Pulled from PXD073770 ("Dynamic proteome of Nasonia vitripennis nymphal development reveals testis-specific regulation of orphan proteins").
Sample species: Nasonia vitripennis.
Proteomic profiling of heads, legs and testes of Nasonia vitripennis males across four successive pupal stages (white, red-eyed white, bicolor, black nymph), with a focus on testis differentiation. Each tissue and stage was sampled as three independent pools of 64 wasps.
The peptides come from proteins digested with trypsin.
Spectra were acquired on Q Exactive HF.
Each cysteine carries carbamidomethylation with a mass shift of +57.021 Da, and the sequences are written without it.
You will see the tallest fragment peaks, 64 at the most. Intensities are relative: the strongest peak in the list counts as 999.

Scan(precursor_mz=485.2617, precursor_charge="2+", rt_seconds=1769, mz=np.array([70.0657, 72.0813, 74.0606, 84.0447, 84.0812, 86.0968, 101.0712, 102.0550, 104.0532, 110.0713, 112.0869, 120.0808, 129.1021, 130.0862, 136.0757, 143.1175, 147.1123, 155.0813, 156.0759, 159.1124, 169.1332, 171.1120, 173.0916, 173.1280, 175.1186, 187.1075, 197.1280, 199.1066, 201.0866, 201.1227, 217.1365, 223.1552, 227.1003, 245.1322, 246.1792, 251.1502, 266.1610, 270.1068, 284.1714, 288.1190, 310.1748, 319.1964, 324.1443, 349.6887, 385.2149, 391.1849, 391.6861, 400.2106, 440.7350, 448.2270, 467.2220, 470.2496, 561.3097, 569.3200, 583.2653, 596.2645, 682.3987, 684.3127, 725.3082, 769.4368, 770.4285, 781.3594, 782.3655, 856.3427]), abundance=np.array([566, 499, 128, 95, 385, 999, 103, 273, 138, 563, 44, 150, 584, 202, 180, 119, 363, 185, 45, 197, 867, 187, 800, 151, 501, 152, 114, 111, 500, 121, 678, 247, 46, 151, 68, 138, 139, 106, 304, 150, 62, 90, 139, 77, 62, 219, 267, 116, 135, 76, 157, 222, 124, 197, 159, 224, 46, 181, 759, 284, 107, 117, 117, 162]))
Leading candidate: AESLVWHK
Conf.: confident, 99%
Calculated mass: 968.5080 Da
Error: +0.9 ppm
Matched intensity: 44%
Backbone bonds with an ion: 6 of 7
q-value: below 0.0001
Stretches of unproven order: A1-E2
Assignments:
72.0813 → V immonium
84.0447 → E-H2O immonium
84.0812 → K-NH3 immonium
86.0968 → L/I immonium
102.0550 → E immonium
110.0713 → H immonium
129.1021 → y1-H2O
130.0862 → y1-NH3
147.1123 → y1
173.0916 → a2
201.0866 → b2
266.1610 → y2-H2O
270.1068 → b3-H2O
284.1714 → y2
288.1190 → b3
440.7350 → y7-H2O++
470.2496 → y3
569.3200 → y4
682.3987 → y5
769.4368 → y6
Probably mixed in: LMEEYER/2 at m/z 485.22, with y1 175.1186, b2 245.1322, y3 467.2220, y4 596.2645, y5 725.3082, y6 856.3427